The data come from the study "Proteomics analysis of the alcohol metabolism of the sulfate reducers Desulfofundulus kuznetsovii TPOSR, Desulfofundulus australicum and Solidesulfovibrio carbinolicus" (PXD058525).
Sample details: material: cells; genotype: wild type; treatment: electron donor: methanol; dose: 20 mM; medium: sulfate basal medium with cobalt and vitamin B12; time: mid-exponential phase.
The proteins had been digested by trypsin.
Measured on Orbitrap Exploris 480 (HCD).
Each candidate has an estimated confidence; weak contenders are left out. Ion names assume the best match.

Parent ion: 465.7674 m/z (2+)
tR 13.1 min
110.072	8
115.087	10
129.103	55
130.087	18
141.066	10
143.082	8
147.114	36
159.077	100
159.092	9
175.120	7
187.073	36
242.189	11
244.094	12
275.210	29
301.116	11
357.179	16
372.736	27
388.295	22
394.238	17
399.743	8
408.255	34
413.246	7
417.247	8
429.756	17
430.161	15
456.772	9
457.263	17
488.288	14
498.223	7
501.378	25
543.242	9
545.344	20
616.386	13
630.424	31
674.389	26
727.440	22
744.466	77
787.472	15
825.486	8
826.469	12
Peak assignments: 147.114: y1 | 275.210: y2 | 388.295: y3 | 501.378: y4 | 630.424: y5 | 744.466: y6 | 372.736: y6^2+ | 408.255: y7^2+ | 187.073: b2 | 301.116: b3 | 430.161: b4 | 543.242: b5 | 129.103: y1-H2O | 130.087: y1-NH3 | 727.440: y6-NH3 | 399.743: y7-NH3^2+ | 159.077: a2 | 242.189: int(LK) | 244.094: int(NE) | 357.179: int(NEL)
Ranked matches:
  DANELLKK, 99%
Modifications: none
Molecular formula: C40H71N11O14
Monoisotopic mass: 929.5182 Da
Precursor mass error: +2.2 ppm
Intensity explained: 71%
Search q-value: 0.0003
Protein: Ribosome-recycling factor (frr, A0A4P6HIY7)
Location: 133-140
Probably mixed in: AALEKLER (2+), giving 143.082: b2 | 175.120: y1 | 417.247: y3 | 545.344: y4 | 674.389: y5 | 787.472: y6